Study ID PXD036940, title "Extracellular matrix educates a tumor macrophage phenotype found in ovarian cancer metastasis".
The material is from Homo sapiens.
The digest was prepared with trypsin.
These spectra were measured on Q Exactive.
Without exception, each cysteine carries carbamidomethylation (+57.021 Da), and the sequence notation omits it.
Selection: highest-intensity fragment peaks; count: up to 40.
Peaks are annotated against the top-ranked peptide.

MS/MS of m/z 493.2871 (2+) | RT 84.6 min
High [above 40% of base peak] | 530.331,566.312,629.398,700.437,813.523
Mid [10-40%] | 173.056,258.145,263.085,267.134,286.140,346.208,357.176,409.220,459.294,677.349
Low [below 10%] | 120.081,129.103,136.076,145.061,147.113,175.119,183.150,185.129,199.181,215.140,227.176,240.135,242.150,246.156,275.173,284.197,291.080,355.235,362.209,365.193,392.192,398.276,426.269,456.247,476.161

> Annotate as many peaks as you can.
y1 147.113; y2 275.173; y3 346.208; y4 459.294; y5 530.331; y6 629.398; y7 700.437; y8 813.523; b1 173.056; b2 286.140; b3 357.176; b4 456.247; y1-H2O 129.103; a1 145.061; a2 258.145; int(LA) 185.129; int(AVA) 242.150; int(LAV) 284.197; int(LAVA) 355.235

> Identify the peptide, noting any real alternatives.
[Carbamyl]-ELAVALAQK
Match confidence: 0.90

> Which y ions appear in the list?
y1, y2, y3, y4, y5, y6, y7 and y8.

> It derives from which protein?
Mesothelin (MSLN, Q13421), residues 84 to 92.